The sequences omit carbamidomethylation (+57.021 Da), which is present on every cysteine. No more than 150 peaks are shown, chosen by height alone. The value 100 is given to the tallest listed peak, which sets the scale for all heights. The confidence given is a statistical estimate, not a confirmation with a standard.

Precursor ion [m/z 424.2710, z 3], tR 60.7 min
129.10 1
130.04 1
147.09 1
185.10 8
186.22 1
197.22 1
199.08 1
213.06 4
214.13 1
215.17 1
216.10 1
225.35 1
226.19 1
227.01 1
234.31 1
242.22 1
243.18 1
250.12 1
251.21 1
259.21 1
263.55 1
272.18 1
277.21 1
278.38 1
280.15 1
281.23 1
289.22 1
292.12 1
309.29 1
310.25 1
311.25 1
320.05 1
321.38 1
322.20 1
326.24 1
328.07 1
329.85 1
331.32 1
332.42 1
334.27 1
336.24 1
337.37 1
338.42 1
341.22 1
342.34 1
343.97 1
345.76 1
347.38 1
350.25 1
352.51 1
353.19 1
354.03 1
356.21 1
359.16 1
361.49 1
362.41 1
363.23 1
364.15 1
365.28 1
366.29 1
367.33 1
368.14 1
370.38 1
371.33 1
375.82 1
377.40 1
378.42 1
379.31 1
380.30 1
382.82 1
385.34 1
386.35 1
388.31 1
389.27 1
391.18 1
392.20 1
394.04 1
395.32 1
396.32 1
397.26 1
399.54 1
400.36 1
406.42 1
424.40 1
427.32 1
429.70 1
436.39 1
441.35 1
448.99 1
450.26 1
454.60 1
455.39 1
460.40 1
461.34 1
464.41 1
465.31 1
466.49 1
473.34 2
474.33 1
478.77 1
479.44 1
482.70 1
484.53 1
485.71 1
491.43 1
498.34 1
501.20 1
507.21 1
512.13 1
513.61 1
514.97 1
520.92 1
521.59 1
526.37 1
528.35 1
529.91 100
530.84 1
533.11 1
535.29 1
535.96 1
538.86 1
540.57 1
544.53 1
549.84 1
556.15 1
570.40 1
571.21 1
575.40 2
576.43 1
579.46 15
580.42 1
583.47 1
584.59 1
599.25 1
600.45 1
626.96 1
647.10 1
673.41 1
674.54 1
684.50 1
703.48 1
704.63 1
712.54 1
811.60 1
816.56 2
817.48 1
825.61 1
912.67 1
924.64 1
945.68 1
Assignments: 529.91 y9++; 579.46 y10++ +V; 213.06 b2 +LV; 185.10 a2
First choice: LVLELKDIISK (prob. 99%)
Mods: none; Elemental formula: C59H107N13O17; Error: +0.3 ppm; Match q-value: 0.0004; Protein: Golgin B1 (Golgb1, G3V6A8); Organism: Rattus norvegicus; Measured neutral mass: 1269.791 Da

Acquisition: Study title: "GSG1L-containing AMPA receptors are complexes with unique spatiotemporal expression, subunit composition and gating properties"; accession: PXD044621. The sample analysed here came from Rattus norvegicus. Peptides were produced with trypsin as the protease. Instrument for these spectra: LTQ Orbitrap Elite. Low-resolution MS/MS; allow 0.5 m/z on fragment masses.